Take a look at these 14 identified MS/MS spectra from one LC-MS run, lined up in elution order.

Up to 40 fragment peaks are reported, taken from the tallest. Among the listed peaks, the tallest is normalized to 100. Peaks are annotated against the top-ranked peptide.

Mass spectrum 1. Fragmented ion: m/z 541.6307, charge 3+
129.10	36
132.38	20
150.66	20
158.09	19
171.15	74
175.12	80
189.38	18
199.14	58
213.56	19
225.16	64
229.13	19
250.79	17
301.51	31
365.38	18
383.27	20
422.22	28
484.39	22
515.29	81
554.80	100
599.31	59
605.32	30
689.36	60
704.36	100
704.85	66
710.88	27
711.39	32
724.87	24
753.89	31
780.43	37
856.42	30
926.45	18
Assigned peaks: 175.12 y1+ | 515.29 y5+ | 422.22 y8++ | 599.31 y12++ | 199.14 b2+ | 780.43 b8+ | 554.80 b11++ | 605.32 b12++ | 689.36 b14++ | 724.87 b15++ | 158.09 y1-NH3+ | 229.13 y2-NH3+ | 704.36 y14-NH3++ | 753.89 y15-NH3++ | 171.15 a2+
Potential peptides:
- VVARPAGERGDTPAAR (prob. 0.90)
Chemical formula: C67H115N25O22 | Error: +3.3 ppm | Intensity explained: 64% | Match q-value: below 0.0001

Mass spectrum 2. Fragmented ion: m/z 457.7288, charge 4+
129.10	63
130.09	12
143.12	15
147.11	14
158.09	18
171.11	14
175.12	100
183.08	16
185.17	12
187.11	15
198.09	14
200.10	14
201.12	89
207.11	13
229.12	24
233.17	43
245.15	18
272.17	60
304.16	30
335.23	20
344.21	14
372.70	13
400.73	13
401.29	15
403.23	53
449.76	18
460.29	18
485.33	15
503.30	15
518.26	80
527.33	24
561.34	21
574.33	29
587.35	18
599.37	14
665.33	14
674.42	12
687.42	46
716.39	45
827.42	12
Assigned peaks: 175.12 y1+ | 304.16 y2+ | 403.23 y3+ | 518.26 y4+ | 665.33 y5+ | 158.09 y1-NH3+ | 233.17 a2+
Potential peptides:
- FLKDDGKGSQSFDVER (prob. 0.90)
Chemical formula: C79H122N22O28 | Error: +3.4 ppm | Intensity explained: 31% | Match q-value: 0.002

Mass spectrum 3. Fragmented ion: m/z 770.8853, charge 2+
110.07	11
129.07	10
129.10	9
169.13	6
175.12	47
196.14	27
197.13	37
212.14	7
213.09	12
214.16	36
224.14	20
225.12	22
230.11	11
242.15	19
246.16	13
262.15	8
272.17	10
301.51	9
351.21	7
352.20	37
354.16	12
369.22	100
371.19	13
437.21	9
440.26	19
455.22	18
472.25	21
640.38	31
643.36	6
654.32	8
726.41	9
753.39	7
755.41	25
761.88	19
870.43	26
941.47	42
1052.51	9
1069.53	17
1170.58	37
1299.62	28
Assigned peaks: 175.12 y1+ | 272.17 y2+ | 369.22 y3+ | 440.26 y4+ | 640.38 y6+ | 755.41 y7+ | 870.43 y8+ | 941.47 y9+ | 1069.53 y10+ | 1170.58 y11+ | 1299.62 y12+ | 242.15 b2+ | 371.19 b3+ | 351.21 y3-H2O+ | 352.20 y3-NH3+ | 1052.51 y10-NH3+ | 224.14 b2-H2O+ | 225.12 b2-NH3+ | 354.16 b3-NH3+ | 214.16 a2+ | 761.88 parent-H2O++ | 230.11 internal TQ
Potential peptides:
- QLETQADDSLAPPR (prob. 0.99)
Chemical formula: C64H105N19O25 | Error: +2.0 ppm | Intensity explained: 72% | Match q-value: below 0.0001 | Source protein: Cell wall synthesis protein Wag31 (OGH68_09060, A0ABY6I4E7)

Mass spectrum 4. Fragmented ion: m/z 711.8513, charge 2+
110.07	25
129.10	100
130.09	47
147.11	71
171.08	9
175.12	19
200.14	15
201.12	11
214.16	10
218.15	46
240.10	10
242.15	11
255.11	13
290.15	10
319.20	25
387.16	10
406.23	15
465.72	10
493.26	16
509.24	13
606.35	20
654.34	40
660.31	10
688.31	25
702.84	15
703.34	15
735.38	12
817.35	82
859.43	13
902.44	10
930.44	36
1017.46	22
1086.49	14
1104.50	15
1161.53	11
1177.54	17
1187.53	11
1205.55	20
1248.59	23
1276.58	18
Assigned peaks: 147.11 y1+ | 218.15 y2+ | 319.20 y3+ | 406.23 y4+ | 493.26 y5+ | 606.35 y6+ | 735.38 y7+ | 654.34 y12++ | 387.16 b3+ | 688.31 b6+ | 817.35 b7+ | 930.44 b8+ | 465.72 b8++ | 1017.46 b9+ | 509.24 b9++ | 1104.50 b10+ | 1205.55 b11+ | 1276.58 b12+ | 129.10 y1-H2O+ | 130.09 y1-NH3+ | 200.14 y2-H2O+ | 201.12 y2-NH3+ | 255.11 b2-NH3+ | 1086.49 b10-H2O+ | 1187.53 b11-H2O+ | 660.31 a6+ | 902.44 a8+ | 1248.59 a12+ | 702.84 parent-H2O++ | 703.34 parent-NH3++
Potential peptides:
- DRDMGIELSSTAK (prob. 0.99)
Chemical formula: C57H99N17O23S | Error: +4.2 ppm | Intensity explained: 85% | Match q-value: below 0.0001 | Source protein: ATP-dependent Clp protease ATP-binding subunit (OGH68_20580, A0ABY6ICN5)

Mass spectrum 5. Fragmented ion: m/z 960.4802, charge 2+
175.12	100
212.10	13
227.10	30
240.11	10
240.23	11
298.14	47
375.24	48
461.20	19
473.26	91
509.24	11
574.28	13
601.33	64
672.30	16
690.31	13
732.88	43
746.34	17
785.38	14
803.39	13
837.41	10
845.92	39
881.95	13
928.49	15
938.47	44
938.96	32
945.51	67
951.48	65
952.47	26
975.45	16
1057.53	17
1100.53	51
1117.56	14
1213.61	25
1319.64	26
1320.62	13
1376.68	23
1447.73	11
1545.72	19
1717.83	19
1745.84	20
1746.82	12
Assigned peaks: 175.12 y1+ | 375.24 y3+ | 601.33 y5+ | 945.51 y8+ | 1117.56 y10+ | 732.88 y13++ | 845.92 y15++ | 690.31 b7+ | 803.39 b8+ | 975.45 b10+ | 1545.72 b15+ | 1745.84 b17+ | 928.49 y8-NH3+ | 1100.53 y10-NH3+ | 1213.61 y11-NH3+ | 1376.68 y12-NH3+ | 1447.73 y13-NH3+ | 837.41 y15-NH3++ | 212.10 b3-H2O+ | 509.24 b6-H2O+ | 672.30 b7-H2O+ | 785.38 b8-H2O+ | 951.48 parent-H2O++ | 227.10 internal PE | 298.14 internal APE | 461.20 internal PEAY | 574.28 internal PEAYI
Potential peptides:
- GTAPEAYIGDSTRPETVR (prob. 0.90)
Chemical formula: C81H130N24O30 | Error: +3.8 ppm | Intensity explained: 71% | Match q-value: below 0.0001

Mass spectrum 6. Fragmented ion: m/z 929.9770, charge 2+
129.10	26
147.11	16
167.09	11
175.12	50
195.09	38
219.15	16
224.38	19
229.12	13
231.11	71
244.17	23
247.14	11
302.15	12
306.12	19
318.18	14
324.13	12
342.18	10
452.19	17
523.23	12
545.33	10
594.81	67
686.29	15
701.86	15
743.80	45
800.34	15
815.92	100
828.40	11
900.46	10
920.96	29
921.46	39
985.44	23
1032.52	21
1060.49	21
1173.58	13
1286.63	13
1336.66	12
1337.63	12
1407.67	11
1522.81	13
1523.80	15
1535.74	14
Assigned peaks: 175.12 y1+ | 1032.52 y10+ | 594.81 y11++ | 701.86 y13++ | 815.92 y15++ | 229.12 b2+ | 1337.63 b13+ | 900.46 y8-H2O+ | 1286.63 y12-NH3+ | 920.96 parent-H2O++ | 921.46 parent-NH3++
Potential peptides:
- LDVEVDRGGATHSISFR (prob. 0.90)
Chemical formula: C79H127N25O27 | Error: +3.3 ppm | Intensity explained: 40% | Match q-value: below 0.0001

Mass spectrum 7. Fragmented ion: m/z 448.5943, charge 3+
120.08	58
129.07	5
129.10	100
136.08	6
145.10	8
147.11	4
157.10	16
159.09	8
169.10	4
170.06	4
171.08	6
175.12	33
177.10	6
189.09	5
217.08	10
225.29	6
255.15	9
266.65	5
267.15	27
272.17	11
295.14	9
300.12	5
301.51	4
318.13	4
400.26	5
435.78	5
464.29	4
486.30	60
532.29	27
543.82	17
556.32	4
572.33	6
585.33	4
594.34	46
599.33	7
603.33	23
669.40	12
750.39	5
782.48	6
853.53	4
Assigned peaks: 175.12 y1+ | 400.26 y6++ | 435.78 y7++ | 486.30 y8++ | 543.82 y9++ | 594.34 y10++ | 157.10 b2+ | 585.33 b11++ | 556.32 y4-NH3+ | 669.40 y5-NH3+ | 853.53 y7-NH3+ | 129.10 a2+ | 189.09 internal TD-CO | 217.08 internal TD | 300.12 internal TDT-H2O | 318.13 internal TDT
Potential peptides:
- GVTDTAIIRLER (prob. 0.99)
Chemical formula: C57H102N18O19 | Error: +3.1 ppm | Intensity explained: 56% | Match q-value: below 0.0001 | Source protein: Multifunctional oxoglutarate decarboxylase/oxoglutarate dehydrogenase thiamine pyrophosphate-binding subunit/dihydrolipoyllysine-residue succinyltransferase subunit (OGH68_24680, A0ABY6IBF5)

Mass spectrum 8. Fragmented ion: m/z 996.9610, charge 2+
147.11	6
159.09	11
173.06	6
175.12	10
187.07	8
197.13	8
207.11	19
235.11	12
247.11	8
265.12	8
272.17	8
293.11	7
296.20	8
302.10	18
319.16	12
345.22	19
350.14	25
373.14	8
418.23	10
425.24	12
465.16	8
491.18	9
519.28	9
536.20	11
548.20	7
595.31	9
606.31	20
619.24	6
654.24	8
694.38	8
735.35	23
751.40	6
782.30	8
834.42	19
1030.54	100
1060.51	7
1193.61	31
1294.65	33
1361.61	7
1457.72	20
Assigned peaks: 147.11 y1+ | 319.16 y3+ | 418.23 y4+ | 519.28 y5+ | 606.31 y6+ | 735.35 y7+ | 834.42 y8+ | 1030.54 y10+ | 1193.61 y11+ | 1294.65 y12+ | 1457.72 y13+ | 235.11 b2+ | 350.14 b3+ | 536.20 b5+ | 782.30 b7-H2O+ | 207.11 a2+ | 173.06 internal DG | 187.07 internal AD | 197.13 internal PV | 247.11 internal YT-H2O | 265.12 internal YT | 293.11 internal EY | 296.20 internal PVV | 302.10 internal DGE | 373.14 internal ADGE | 425.24 internal PVVE | 465.16 internal DGEY
Potential peptides:
- YADGEYTYPVVESTVGDK (prob. 0.99)
Chemical formula: C89H129N19O33 | Error: +3.7 ppm | Intensity explained: 80% | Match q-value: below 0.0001 | Source protein: Citrate synthase (OGH68_12335, A0ABY6I8L1)

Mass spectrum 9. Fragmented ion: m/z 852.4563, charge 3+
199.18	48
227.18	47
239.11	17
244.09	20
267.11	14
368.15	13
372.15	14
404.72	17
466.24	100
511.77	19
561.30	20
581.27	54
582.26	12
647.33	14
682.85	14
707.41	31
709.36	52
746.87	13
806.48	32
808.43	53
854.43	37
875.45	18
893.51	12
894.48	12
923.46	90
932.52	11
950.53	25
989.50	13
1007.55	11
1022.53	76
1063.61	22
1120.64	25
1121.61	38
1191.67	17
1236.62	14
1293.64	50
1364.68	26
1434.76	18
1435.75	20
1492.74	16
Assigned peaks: 466.24 y4+ | 581.27 y5+ | 709.36 y6+ | 808.43 y7+ | 404.72 y7++ | 923.46 y8+ | 1022.53 y9+ | 511.77 y9++ | 561.30 y10++ | 1236.62 y11+ | 1293.64 y12+ | 647.33 y12++ | 1364.68 y13+ | 682.85 y13++ | 1492.74 y15+ | 746.87 y15++ | 875.45 y18++ | 989.50 y20++ | 227.18 b2+ | 707.41 b6+ | 806.48 b7+ | 893.51 b8+ | 950.53 b9+ | 1063.61 b10+ | 1120.64 b11+ | 1191.67 b12+ | 1434.76 b15+ | 932.52 b9-H2O+ | 199.18 a2+ | 239.11 internal TH | 244.09 internal AGD | 267.11 internal HE | 368.15 internal THE
Potential peptides:
- IILTHEVSGLGAAGDVVDVKDGYAR (prob. 0.99)
Chemical formula: C112H183N31O37 | Error: +3.1 ppm | Intensity explained: 88% | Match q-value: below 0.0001 | Source protein: Large ribosomal subunit protein bL9 (rplI, A0ABY6IBA9)

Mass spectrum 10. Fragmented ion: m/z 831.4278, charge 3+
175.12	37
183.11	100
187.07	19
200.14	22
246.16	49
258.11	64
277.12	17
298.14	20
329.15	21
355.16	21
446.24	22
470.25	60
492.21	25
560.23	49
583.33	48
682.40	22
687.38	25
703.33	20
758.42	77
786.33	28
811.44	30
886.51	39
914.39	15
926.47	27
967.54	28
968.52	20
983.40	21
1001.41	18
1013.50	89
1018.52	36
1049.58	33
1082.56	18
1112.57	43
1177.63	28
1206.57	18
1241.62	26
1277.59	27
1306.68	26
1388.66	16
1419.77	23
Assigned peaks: 175.12 y1+ | 246.16 y2+ | 446.24 y4+ | 687.38 y6+ | 758.42 y7+ | 886.51 y8+ | 1049.58 y9+ | 1177.63 y10+ | 1306.68 y11+ | 1419.77 y12+ | 1018.52 y18++ | 1082.56 y19++ | 187.07 b2+ | 258.11 b3+ | 329.15 b4+
Potential peptides:
- ADAAKTEAESVLEQYKAQLAEAR (prob. 0.99)
Chemical formula: C106H174N30O39 | Error: +2.5 ppm | Intensity explained: 39% | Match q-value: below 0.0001 | Source protein: ATP synthase subunit b (atpF, A0ABY6IEN9)

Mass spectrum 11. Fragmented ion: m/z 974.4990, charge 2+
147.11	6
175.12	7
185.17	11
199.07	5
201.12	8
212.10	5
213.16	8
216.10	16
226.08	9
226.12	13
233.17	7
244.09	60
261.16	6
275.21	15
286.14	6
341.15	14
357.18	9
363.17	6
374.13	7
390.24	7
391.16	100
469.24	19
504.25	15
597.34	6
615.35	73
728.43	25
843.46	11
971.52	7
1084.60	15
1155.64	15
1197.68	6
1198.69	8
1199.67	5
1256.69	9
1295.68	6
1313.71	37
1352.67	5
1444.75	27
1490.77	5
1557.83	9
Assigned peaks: 147.11 y1+ | 275.21 y2+ | 615.35 y5+ | 728.43 y6+ | 843.46 y7+ | 971.52 y8+ | 1084.60 y9+ | 1155.64 y10+ | 1256.69 y11+ | 1313.71 y12+ | 1444.75 y13+ | 1557.83 y14+ | 244.09 b2+ | 391.16 b3+ | 504.25 b4+ | 597.34 y5-H2O+ | 226.08 b2-H2O+ | 374.13 b3-NH3+ | 216.10 a2+ | 363.17 a3+ | 226.12 internal PQ | 233.17 internal FL-CO | 261.16 internal FL | 341.15 internal PQD | 357.18 internal LQD | 469.24 internal PQDK
Potential peptides:
- NEFLMGTALQDLPQDKK (prob. 0.99)
Chemical formula: C85H138N22O28S | Error: +3.2 ppm | Intensity explained: 85% | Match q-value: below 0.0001 | Source protein: Adenylyltransferase/sulfurtransferase MoeZ (moeZ, A0ABY6IB72)

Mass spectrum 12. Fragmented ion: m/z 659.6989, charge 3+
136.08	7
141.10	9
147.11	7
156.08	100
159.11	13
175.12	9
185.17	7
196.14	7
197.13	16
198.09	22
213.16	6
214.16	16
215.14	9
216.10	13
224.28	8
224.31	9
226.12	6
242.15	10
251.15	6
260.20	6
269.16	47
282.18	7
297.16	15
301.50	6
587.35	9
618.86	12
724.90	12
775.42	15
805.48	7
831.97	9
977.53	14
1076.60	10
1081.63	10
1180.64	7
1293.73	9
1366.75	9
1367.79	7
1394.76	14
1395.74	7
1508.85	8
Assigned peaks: 156.08 y1+ | 269.16 y2+ | 618.86 y11++ | 724.90 y13++ | 775.42 y14++ | 831.97 y15++ | 216.10 b3+ | 251.15 y2-H2O+ | 198.09 b3-H2O+ | 297.16 b4-H2O+ | 185.17 internal VL-CO | 197.13 internal LT-H2O | 213.16 internal VL | 214.16 internal LQ-CO | 215.14 internal LT | 242.15 internal LQ
Potential peptides:
- AGSVLTPDLRAELQGSLLH (prob. 0.90)
Chemical formula: C86H145N25O28 | Error: +2.9 ppm | Intensity explained: 61% | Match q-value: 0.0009 | Source protein: Roadblock/LC7 domain-containing protein (OGH68_26240, A0ABY6IL98)

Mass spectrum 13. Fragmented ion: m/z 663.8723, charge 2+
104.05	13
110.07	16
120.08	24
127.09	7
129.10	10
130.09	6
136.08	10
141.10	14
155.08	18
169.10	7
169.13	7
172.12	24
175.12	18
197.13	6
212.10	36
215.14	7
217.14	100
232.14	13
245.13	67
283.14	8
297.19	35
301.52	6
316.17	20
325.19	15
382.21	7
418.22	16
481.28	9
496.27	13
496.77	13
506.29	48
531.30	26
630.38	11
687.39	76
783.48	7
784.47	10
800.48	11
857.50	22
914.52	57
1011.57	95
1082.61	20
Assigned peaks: 175.12 y1+ | 232.14 y2+ | 418.22 y3+ | 531.30 y4+ | 630.38 y5+ | 687.39 y6+ | 800.48 y7+ | 857.50 y8+ | 914.52 y9+ | 1011.57 y10+ | 506.29 y10++ | 1082.61 y11+ | 245.13 b2+ | 316.17 b3+ | 217.14 a2+ | 127.09 internal PG-CO | 141.10 internal AP-CO | 155.08 internal PG | 169.10 internal AP | 212.10 internal PGG | 283.14 internal APGG | 325.19 internal PGGI | 382.21 internal PGGIG | 481.28 internal PGGIGV | 104.05 Imm-M
Potential peptides:
- MLAPGGIGVLWGR (prob. 0.99)
Chemical formula: C61H99N17O14S | Error: +1.7 ppm | Intensity explained: 79% | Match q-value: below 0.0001

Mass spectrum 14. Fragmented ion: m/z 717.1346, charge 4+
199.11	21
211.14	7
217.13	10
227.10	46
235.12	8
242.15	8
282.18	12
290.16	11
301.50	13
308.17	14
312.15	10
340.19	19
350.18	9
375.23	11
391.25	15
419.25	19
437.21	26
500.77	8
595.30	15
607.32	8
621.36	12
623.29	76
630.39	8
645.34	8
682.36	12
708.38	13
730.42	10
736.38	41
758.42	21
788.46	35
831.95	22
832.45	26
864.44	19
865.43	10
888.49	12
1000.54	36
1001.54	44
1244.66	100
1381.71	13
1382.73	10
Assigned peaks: 375.23 y3+ | 630.39 y6+ | 788.46 y8+ | 1000.54 y10+ | 500.77 y10++ | 1244.66 y12+ | 1381.71 y13+ | 831.95 y16++ | 888.49 y17++ | 1001.54 y19++ | 308.17 b3+ | 437.21 b4+ | 623.29 b5+ | 312.15 b5++ | 736.38 b6+ | 864.44 b7+ | 682.36 y13-H2O++ | 290.16 b3-H2O+ | 595.30 a5+ | 199.11 internal PE-CO | 211.14 internal LP | 227.10 internal PE | 235.12 internal HP | 242.15 internal LQ | 282.18 internal PLA | 340.19 internal PEL | 621.36 internal PELPLA | 832.45 y16++ isotope
Potential peptides:
- HGLEWLQPELPLAHPFPDGTAALLSR (prob. 0.99)
Chemical formula: C133H201N35O36 | Error: +4.2 ppm | Intensity explained: 82% | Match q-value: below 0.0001

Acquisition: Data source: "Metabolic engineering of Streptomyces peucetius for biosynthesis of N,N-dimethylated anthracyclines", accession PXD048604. Source species: Streptomyces peucetius subsp. caesius. Digestion protease: trypsin. Mass spectrometer Q Exactive HF, fragmentation HCD.